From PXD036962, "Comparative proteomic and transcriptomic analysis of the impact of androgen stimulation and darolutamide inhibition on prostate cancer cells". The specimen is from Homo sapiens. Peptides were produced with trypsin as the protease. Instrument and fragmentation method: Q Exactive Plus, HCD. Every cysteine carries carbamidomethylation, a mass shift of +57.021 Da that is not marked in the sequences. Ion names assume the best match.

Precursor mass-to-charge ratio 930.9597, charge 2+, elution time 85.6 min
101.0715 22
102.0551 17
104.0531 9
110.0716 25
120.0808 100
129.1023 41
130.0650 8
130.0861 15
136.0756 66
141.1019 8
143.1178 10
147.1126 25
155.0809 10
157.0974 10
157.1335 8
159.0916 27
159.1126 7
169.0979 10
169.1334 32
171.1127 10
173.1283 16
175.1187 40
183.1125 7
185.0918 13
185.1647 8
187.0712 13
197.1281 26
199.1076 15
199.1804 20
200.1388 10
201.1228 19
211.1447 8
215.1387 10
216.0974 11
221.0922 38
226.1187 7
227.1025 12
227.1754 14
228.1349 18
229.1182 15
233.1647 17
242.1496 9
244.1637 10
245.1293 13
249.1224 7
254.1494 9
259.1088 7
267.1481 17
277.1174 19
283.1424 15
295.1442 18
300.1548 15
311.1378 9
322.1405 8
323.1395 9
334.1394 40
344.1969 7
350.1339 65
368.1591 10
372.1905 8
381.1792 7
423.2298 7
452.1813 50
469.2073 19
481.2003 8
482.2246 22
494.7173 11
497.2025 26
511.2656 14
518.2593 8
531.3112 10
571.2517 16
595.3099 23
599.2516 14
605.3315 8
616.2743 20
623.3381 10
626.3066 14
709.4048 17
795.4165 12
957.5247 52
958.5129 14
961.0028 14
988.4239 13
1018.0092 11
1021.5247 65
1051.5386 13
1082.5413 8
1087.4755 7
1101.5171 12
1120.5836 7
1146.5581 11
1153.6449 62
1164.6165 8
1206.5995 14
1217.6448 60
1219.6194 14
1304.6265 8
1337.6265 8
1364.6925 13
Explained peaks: 147.1126 y1 | 381.1792 y3 | 482.2246 y4 | 595.3099 y5 | 795.4165 y7 | 1021.5247 y9 | 511.2656 y9 2+ | 1120.5836 y10 | 1217.6448 y11 | 1364.6925 y12 | 221.0922 b2 | 350.1339 b3 | 497.2025 b4 | 129.1023 y1-H2O | 130.0861 y1-NH3 | 277.1174 y2-NH3 | 531.3112 y5-CH4SO | 957.5247 y9-CH4SO | 1153.6449 y11-CH4SO | 322.1405 a3 | 469.2073 a4 | 334.1394 internal GEF | 344.1969 internal FPV | 623.3381 internal PVPESI | 102.0551 immonium E | 104.0531 immonium M | 120.0808 immonium F | 136.0756 immonium Y
Rank 1: YGEFFPVPESILTSM[Oxidation]K
Assignment confidence: near certain, 99%
Elemental formula: C87H129N17O26S
Calculated mass: 1859.9015 Da
Error: +1.8 ppm
Share of listed intensity explained: 47%
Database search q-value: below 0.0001
Source protein: Tryptophan--tRNA ligase, mitochondrial (WARS2, Q9UGM6)
Residues: 200-215
Order taken from the database: Y1-G2, P8-E9, S10-I11, S14-M15